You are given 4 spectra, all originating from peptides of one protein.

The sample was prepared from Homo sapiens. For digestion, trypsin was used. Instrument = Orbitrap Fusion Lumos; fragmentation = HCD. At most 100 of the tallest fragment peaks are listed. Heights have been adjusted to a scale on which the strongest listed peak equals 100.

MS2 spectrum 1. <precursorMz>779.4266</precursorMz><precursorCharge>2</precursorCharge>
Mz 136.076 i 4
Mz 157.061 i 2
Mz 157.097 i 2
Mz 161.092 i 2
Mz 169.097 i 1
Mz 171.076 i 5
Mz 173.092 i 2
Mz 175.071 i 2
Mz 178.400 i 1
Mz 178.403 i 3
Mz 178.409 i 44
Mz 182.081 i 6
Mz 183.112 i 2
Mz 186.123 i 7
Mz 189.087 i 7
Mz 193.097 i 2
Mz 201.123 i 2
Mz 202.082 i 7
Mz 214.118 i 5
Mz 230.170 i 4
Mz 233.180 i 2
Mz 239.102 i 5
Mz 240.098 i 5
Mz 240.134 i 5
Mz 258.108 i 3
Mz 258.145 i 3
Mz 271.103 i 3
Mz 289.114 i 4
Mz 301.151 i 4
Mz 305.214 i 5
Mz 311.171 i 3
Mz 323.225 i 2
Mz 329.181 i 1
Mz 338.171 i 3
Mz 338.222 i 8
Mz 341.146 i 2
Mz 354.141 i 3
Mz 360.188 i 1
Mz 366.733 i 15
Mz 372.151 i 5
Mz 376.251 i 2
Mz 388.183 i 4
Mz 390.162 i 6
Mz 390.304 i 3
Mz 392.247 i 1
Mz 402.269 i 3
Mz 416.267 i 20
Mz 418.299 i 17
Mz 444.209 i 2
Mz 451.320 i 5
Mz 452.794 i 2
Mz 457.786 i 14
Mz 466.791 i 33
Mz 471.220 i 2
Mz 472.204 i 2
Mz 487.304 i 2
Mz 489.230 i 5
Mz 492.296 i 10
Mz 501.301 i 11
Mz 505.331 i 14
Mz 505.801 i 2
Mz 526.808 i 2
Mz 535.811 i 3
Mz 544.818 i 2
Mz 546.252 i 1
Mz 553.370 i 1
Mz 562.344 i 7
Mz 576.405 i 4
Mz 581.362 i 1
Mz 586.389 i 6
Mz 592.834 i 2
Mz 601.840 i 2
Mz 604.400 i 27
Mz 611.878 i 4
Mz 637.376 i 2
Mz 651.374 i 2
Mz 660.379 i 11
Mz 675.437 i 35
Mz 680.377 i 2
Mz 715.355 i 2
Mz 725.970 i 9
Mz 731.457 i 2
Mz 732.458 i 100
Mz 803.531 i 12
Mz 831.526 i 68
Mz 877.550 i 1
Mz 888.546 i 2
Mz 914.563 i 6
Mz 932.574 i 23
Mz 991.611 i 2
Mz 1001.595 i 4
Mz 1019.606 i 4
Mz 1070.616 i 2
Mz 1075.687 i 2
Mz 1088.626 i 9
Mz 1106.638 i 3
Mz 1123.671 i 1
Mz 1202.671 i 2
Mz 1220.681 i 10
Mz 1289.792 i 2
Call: [+304.2071]-ISVAGVTSSNVGY (99%)
Labelled peaks: Imm-Y = 136.076; int(SS-18) = 157.061; int(GV) = 157.097; int(TS-28) = 161.092; int(TS-18) = 171.076; int(SS) = 175.071; y1 = 182.081; int(VT-18) = 183.112; int(NV-28) = 186.123; int(TS) = 189.087; int(VT) = 201.123; int(SN) = 202.082; int(NV) = 214.118; y2 = 239.102; int(SVA-18) = 240.134; int(SVA) = 258.145; int(SSN-18) = 271.103; int(SSN) = 289.114; int(SNV) = 301.151; tag ion = 305.214; int(AGVT) = 329.181; y3 = 338.171; int(SSNV) = 388.183; int(TSSN) = 390.162; a1 = 390.304; b1 = 418.299; b2 = 505.331; a3 = 576.405; b3-18 = 586.389; b3 = 604.400; b4 = 675.437; b5 = 732.458; a6 = 803.531; b6 = 831.526; b7-18 = 914.563; b7 = 932.574; a8 = 991.611; b8-18 = 1001.595; b8 = 1019.606; b9-18 = 1088.626; b9 = 1106.638; b10-18 = 1202.671; b10 = 1220.681

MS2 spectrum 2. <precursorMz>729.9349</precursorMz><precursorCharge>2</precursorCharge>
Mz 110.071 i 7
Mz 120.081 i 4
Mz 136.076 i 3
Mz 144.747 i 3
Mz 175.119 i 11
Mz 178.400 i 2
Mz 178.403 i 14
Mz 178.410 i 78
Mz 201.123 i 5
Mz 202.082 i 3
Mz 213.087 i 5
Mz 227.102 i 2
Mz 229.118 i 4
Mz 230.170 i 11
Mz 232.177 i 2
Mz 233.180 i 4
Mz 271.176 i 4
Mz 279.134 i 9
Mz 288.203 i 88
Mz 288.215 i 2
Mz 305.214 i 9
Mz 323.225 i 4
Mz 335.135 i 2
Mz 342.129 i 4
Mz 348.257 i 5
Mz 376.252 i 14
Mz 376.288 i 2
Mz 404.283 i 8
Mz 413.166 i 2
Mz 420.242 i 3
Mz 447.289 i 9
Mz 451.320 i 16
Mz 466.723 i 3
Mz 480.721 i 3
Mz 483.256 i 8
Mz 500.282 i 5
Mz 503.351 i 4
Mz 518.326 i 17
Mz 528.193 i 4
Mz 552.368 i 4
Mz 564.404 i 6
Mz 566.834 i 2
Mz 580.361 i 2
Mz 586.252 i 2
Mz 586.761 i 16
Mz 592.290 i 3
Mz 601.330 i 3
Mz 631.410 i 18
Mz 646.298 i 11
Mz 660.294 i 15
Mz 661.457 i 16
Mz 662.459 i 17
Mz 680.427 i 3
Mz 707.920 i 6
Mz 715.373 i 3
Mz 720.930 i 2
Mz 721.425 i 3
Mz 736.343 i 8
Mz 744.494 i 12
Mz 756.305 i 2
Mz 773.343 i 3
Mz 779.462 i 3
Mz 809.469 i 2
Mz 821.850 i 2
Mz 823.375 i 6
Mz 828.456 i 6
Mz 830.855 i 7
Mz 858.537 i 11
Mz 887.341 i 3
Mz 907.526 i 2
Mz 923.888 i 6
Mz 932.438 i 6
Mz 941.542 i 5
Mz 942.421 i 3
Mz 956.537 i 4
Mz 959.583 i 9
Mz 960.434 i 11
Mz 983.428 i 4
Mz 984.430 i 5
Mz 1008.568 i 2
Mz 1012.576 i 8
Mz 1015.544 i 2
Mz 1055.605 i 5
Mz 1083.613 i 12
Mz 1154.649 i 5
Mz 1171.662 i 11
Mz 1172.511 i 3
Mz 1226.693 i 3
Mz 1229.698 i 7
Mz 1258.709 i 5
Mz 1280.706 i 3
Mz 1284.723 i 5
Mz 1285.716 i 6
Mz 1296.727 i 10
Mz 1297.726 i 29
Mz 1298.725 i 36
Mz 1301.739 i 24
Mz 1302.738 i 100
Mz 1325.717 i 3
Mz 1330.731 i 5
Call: [+304.2071]-AAAILNTPDLR (99%)
Labelled peaks: y1 = 175.119; y2-17 = 271.176; y2 = 288.203; tag ion = 305.214; a1 = 348.257; b1 = 376.252; b2 = 447.289; y4-17 = 483.256; y4 = 500.282; b3 = 518.326; y5 = 601.330; b4 = 631.410; y6 = 715.373; p-18^2 = 720.930; p-17^2 = 721.425; b5 = 744.494; y7 = 828.456; b6 = 858.537; y8 = 941.542; b7 = 959.583; y9 = 1012.576; y10 = 1083.613; b9 = 1171.662

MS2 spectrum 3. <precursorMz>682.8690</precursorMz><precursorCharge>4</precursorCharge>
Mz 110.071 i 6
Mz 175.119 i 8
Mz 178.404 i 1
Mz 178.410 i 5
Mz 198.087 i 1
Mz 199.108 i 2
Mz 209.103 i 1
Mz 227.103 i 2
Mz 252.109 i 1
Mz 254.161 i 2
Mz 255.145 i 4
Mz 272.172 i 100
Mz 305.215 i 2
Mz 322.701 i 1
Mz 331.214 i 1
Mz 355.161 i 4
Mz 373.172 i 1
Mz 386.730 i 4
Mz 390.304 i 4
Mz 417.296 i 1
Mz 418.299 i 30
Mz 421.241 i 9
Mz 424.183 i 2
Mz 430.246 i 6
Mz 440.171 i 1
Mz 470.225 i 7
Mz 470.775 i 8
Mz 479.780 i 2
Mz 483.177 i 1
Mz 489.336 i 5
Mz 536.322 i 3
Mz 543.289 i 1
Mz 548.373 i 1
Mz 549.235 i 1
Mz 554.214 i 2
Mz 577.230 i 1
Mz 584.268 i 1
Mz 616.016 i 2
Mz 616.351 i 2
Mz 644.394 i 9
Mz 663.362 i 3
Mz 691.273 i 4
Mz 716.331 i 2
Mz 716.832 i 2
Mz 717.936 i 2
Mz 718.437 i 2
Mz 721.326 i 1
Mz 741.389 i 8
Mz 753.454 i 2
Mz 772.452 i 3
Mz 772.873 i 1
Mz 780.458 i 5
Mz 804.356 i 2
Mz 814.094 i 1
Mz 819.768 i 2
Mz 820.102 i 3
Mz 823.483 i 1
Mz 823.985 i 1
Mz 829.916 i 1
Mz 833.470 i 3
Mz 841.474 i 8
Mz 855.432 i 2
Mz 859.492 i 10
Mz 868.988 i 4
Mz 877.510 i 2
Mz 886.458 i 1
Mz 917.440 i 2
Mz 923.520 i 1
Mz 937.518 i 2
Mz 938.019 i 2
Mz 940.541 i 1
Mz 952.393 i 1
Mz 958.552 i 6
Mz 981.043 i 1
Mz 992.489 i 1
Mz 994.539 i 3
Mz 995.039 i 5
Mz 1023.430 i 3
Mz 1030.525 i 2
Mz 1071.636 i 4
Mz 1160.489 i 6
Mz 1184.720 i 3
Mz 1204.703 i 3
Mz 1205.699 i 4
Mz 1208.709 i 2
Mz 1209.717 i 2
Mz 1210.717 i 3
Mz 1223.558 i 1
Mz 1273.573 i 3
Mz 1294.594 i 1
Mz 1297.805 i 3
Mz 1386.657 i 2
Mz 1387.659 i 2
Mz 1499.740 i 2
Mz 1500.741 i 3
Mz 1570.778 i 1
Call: [+304.2071]-IPEQSVLLLHAC[+57.0215]AHNPTGVDPR (99%)
Labelled peaks: Imm-H = 110.071; y1 = 175.119; int(PT) = 199.108; int(HA) = 209.103; int(PE) = 227.103; int(HN) = 252.109; y2-18 = 254.161; y2-17 = 255.145; y2 = 272.172; tag ion = 305.215; int(PEQ) = 355.161; int(TGVD) = 373.172; a1 = 390.304; b1 = 418.299; int(HAC[+57.0215]A) = 440.171; int(PTGVD) = 470.225; int(C[+57.0215]AHN) = 483.177; y5 = 543.289; b3 = 644.394; b15^3 = 663.362; y13^2 = 716.331; y13^2 13C = 716.832; b10^2 = 717.936; b10^2 13C = 718.437; y7 = 741.389; b11^2 = 753.454; b4 = 772.452; y14^2 = 772.873; b20^3 = 819.768; b20^3 13C = 820.102; b12^2 = 833.470; b5-18 = 841.474; y8 = 855.432; b5 = 859.492; b13^2 = 868.988; b14^2 = 937.518; b14^2 13C = 938.019; b6-18 = 940.541; b6 = 958.552; y9 = 992.489; b15^2 = 994.539; b15^2 13C = 995.039; b7 = 1071.636; b8 = 1184.720; y11 = 1223.558; y12 = 1294.594; b9 = 1297.805

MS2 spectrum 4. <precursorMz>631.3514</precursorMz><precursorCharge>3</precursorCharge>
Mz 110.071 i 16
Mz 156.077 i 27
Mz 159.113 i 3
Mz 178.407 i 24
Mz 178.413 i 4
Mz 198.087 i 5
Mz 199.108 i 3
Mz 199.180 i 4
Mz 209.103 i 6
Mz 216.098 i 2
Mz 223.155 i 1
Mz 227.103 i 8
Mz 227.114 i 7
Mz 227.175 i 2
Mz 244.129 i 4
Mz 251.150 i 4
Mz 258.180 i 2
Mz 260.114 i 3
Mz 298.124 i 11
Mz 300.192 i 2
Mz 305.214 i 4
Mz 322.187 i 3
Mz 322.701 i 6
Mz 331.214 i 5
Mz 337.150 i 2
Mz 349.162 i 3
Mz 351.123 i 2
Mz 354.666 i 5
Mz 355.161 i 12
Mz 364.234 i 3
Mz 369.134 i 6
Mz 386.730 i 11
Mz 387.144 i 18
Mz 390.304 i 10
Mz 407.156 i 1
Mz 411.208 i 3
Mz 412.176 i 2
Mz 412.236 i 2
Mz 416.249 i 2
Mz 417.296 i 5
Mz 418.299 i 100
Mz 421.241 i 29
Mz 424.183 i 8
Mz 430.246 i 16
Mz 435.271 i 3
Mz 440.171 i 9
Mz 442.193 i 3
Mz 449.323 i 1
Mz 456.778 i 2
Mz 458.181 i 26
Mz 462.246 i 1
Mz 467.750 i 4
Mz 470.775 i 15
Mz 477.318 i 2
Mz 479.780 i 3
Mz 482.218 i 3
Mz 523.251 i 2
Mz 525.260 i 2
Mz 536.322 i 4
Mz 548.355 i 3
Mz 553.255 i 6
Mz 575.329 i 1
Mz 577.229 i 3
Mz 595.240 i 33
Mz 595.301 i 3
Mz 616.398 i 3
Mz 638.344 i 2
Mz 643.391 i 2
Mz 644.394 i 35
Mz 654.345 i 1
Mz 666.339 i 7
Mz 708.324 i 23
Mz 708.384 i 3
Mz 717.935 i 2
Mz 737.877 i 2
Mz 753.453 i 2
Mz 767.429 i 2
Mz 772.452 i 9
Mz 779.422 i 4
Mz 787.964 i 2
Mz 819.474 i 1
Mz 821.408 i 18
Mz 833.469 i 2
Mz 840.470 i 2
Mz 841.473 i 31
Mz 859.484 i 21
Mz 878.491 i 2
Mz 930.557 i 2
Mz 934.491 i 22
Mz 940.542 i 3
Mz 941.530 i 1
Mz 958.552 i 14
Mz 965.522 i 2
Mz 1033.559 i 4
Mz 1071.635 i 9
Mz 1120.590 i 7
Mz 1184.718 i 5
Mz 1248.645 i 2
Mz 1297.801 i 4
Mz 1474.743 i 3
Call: [+304.2071]-IPEQSVLLLHAC[+57.0215]AH (99%)
Labelled peaks: Imm-H = 110.071; y1 = 156.077; int(QS-18) = 198.087; int(PE-28) = 199.108; int(LL-28) = 199.180; y2-18 = 209.103; int(QS) = 216.098; int(LH-28) = 223.155; int(PE) = 227.103; y2 = 227.114; int(LL) = 227.175; int(LH) = 251.150; y5^2 = 298.124; int(SVL) = 300.192; tag ion = 305.214; int(LHA) = 322.187; int(PEQ-18) = 337.150; y6^2 = 354.666; int(PEQ) = 355.161; int(LLH) = 364.234; y3-18 = 369.134; y3 = 387.144; a1 = 390.304; y7^2 = 411.208; b1 = 418.299; int(LLHA) = 435.271; y4-18 = 440.171; int(PEQS) = 442.193; y4 = 458.181; y8^2 = 467.750; int(LLLH) = 477.318; int(LHAC[+57.0215]) = 482.218; y5 = 595.240; a3 = 616.398; b3 = 644.394; int(PEQSVL) = 654.345; y6 = 708.324; b10^2 = 717.935; y13^2 = 737.877; b11^2 = 753.453; b4 = 772.452; y7 = 821.408; b12^2 = 833.469; b5-18 = 841.473; b5 = 859.484; a6 = 930.557; y8 = 934.491; b6-18 = 940.542; b6-17 = 941.530; b6 = 958.552; y9 = 1033.559; b7 = 1071.635; y10 = 1120.590; b8 = 1184.718; y11 = 1248.645; b9 = 1297.801; y13 = 1474.743

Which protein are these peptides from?
Aspartate aminotransferase, mitochondrial (GOT2, P00505).

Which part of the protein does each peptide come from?
IPEQSVLLLHACAH (201-214), IPEQSVLLLHACAHNPTGVDPR (201-222), AAAILNTPDLR (327-337), ISVAGVTSSNVGY (408-420).

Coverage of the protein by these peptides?
11% (46 of 430 residues).